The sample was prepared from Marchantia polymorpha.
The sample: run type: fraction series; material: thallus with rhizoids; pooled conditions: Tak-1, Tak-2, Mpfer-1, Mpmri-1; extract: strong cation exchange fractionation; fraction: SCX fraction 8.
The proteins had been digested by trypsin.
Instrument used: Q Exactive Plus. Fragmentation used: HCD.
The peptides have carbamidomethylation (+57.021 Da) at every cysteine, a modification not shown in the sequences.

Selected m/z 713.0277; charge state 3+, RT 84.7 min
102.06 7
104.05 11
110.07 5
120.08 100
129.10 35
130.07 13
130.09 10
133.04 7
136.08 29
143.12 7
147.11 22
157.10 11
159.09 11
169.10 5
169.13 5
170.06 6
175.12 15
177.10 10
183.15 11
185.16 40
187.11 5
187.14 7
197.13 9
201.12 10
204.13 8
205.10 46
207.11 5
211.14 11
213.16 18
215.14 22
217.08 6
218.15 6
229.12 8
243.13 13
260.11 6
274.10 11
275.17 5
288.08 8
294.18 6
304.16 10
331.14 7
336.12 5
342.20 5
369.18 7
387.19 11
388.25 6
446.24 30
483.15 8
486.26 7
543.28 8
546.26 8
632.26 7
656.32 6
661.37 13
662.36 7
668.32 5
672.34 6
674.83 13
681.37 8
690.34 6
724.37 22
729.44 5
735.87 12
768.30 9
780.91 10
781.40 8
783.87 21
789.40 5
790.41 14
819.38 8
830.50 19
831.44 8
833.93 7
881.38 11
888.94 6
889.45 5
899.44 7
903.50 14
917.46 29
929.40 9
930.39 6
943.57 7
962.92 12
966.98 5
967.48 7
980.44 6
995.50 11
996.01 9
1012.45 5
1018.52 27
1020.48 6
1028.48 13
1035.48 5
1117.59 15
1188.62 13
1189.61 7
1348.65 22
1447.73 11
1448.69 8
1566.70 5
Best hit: FGVGDTIVCAVDLESKPMAK
Assignment confidence: very strong, 99%
Modifications: only the fixed ones
Precursor error: +0.8 ppm
Matched intensity: 62%
Bonds covered: 17 of 19
Measured neutral mass: 2136.061 Da
Fragment ions:
immonium F	120.08
b2	205.10
int(IV-28)	185.16
y1-18	129.10
y4	446.24
y17^2	917.46
y9	1018.52
y1	147.11
int(TI)	215.14
y13^2	724.37
y12	1348.65
int(IV)	213.16
y10	1117.59
y7	790.41
y8	903.50
y11	1188.62
int(LE)	243.13
y12^2	674.83
y6	661.37
y13	1447.73
y19^2	995.50
int(GDTI)	387.19
immonium M	104.05
int(GDT)	274.10
int(GV)	157.10
y14^2	780.91
y2-17	201.12
a2	177.10
b3	304.16
y1-17	130.09
int(TI-18)	197.13
int(DL)	229.12
y15^2	831.44
immonium E	102.06
int(TI-28)	187.14
immonium C(cam)	133.04
y18^2 M+1	967.48
int(VCA)	331.14
int(VC)	260.11
y2	218.15
b7	690.34
int(DT)	217.08
b10	1020.48
b7-18	672.34
y16^2	888.94
y18^2	966.98
b8	789.40